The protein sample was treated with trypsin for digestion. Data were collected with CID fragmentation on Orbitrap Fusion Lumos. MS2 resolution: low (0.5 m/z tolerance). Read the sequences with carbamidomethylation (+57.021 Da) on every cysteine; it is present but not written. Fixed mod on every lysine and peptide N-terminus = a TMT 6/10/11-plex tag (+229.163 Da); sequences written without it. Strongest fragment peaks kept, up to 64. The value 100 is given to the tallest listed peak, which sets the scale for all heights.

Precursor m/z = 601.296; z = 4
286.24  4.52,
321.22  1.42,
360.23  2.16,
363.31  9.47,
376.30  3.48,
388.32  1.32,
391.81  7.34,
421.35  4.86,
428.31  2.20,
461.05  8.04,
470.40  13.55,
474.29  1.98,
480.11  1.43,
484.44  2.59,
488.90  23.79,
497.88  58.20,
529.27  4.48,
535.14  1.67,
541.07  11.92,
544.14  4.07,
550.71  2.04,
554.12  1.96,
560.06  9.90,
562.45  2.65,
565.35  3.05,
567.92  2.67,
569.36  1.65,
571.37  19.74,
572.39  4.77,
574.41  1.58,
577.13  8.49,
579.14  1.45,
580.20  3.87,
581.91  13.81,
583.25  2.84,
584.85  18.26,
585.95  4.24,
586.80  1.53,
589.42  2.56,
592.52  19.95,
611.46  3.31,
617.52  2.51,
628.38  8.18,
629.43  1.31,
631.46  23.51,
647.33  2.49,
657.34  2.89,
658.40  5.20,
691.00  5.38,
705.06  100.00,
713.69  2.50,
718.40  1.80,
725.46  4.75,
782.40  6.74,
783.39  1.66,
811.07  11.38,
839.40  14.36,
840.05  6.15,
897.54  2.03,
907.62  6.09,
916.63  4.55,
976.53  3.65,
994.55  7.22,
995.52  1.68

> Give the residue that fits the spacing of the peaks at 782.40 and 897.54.
For a gap of 115.14, the match is aspartate (D), with residue mass 115.03.

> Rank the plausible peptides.
#1 QCEAHLGHVFPDGPGPNGQR	firm

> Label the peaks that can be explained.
{"705.06": "b10²⁺", "497.88": "y10²⁺", "488.90": "y10-H2O²⁺", "631.46": "b9²⁺", "592.52": "b14³⁺", "571.37": "y5", "839.40": "b13²⁺", "581.91": "b8²⁺", "470.40": "b10³⁺", "541.07": "b12³⁺", "811.07": "b12²⁺", "560.06": "b13³⁺", "363.31": "y7²⁺", "628.38": "y6", "994.55": "y10", "782.40": "y8", "572.39": "y5 isotope", "725.46": "y7", "916.63": "b15²⁺", "647.33": "b3", "360.23": "y3", "897.54": "y9", "995.52": "y10 isotope", "783.39": "y8 isotope", "629.43": "y6 isotope"}

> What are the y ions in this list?
y3, y5, y6, y7, y8, y9 and y10.